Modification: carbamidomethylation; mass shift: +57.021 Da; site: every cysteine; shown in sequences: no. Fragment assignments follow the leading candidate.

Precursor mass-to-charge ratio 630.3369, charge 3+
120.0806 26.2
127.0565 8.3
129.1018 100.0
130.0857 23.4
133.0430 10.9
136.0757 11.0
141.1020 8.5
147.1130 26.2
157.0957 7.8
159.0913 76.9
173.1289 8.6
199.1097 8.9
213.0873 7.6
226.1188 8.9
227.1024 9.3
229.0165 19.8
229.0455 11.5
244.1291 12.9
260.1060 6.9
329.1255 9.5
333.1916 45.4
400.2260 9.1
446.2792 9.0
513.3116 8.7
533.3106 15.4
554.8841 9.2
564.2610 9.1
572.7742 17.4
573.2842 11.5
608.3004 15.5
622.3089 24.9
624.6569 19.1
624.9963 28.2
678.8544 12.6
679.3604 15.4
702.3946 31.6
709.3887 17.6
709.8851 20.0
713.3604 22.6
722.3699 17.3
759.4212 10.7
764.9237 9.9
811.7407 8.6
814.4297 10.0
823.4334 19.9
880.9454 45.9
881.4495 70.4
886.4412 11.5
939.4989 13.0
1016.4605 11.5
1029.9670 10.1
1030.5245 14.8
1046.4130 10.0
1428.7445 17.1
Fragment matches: y1 +K at 147.1130; y2 +W at 333.1916; y3 +L at 446.2792; y4 +S at 533.3106; y12 2+ at 709.3887; y14 2+ +EV at 823.4334; y15 2+ +D at 880.9454; b2 +KD at 244.1291; b10 2+ at 572.7742; b11 2+ +V at 622.3089; b12 2+ +I at 678.8544; b13 2+ +S at 722.3699; y1-H2O at 129.1018; y1-NH3 at 130.0857; y14-H2O 2+ at 814.4297; b2-H2O at 226.1188; b2-NH3 at 227.1024; b10-NH3 2+ at 564.2610; b13-H2O 2+ at 713.3604; prec-NH3 3+ at 624.6569; immonium W at 159.0913; prec-NH3 3+ 13C at 624.9963; b12 2+ 13C at 679.3604; y12 2+ 13C at 709.8851; y15 2+ 13C at 881.4495
Shortlist:
* KDEVAARMNEVISLWK (99%)
Monoisotopic mass: 1887.9877 Da | Mass error: +0.6 ppm | Share of listed intensity explained: 66% | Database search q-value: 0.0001 | Source protein: Spectrin alpha chain, non-erythrocytic 1 (SPTAN1, Q13813) | Protein positions: 646-661 | Taxon: Homo sapiens | Order not fixed by the main ion series: E3-V4, A5-E10

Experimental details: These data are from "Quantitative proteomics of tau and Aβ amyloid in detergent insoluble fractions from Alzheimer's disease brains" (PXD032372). Sampled organism(s): Homo sapiens. Sample conditions: material: frontal cortex; clinical group: Alzheimer's disease. Cleavage enzyme: Lys-N. How were the spectra acquired? On Orbitrap Eclipse, using HCD.